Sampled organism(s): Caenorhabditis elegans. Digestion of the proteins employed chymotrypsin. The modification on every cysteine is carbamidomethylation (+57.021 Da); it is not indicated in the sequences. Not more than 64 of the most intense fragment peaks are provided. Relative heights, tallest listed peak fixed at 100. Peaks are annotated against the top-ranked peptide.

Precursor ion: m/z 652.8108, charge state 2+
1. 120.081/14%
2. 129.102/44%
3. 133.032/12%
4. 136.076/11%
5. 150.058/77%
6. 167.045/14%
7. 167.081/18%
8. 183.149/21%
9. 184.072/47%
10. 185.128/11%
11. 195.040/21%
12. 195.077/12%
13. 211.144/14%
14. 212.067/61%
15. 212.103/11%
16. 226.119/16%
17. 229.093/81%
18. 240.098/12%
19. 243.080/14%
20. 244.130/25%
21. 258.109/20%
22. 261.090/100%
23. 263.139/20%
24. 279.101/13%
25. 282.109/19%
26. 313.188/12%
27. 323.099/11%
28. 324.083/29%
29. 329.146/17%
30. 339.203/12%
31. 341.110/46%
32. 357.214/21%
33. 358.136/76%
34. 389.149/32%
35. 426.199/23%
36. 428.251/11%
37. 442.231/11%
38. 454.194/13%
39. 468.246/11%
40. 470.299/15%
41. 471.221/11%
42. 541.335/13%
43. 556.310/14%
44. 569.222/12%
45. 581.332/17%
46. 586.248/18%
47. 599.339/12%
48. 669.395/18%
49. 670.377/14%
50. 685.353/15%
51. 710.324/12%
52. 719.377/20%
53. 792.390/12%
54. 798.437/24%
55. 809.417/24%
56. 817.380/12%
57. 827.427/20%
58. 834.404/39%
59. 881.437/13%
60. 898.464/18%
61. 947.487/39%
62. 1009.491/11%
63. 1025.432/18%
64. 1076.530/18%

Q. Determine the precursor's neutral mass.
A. Computed: 1303.607 Da. Method: (m/z − 1.00728) × 2.

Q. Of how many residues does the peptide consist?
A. The peptide has 11 residues.

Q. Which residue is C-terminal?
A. It is methionine (M).

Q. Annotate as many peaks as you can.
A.
  150.06 y1
  279.10 y2
  719.38 y6
  834.40 y7
  947.49 y8
  1076.53 y9
  229.09 b2
  358.14 b3
  471.22 b4
  586.25 b5
  827.43 b7
  898.46 b8
  261.09 y2-H2O
  389.15 y3-H2O
  817.38 y7-NH3
  212.07 b2-NH3
  341.11 b3-NH3
  454.19 b4-NH3
  569.22 b5-NH3
  809.42 b7-H2O
  881.44 b8-NH3
  1009.49 b9-NH3
  185.13 int LA
  240.10 int QE-H2O
  244.13 int DK
  258.11 int QE
  313.19 int LAQ
  329.15 int AQE
  357.21 int LDK
  428.25 int DKLA
  442.23 int LAQE
  470.30 int LDKL

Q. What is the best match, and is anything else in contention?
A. NNELDKLAQEM (99%)

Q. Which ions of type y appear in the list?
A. y1, y2, y6, y7, y8 and y9.

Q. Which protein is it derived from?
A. Small ribosomal subunit protein uS15m (mrps-15, Q9NAP9), residues 275 to 285.

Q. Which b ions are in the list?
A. b2, b3, b4, b5, b7 and b8.